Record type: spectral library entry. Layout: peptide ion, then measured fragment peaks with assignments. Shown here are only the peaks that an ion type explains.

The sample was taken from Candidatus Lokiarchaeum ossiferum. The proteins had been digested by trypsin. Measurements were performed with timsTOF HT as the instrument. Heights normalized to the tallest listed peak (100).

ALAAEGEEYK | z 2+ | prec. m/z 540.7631
272.126 3 AAE internal
292.164 6 y2-H2O
293.151 3 y2-NH3
445.157 5 EGEE internal
448.706 2 y8²⁺
625.283 36 y5
736.311 7 y6-H2O
754.326 34 y6
825.363 59 y7
878.384 5 y8-H2O
896.398 100 y8
1009.486 3 y9
1010.486 3 y9+i
Confidence: 0.99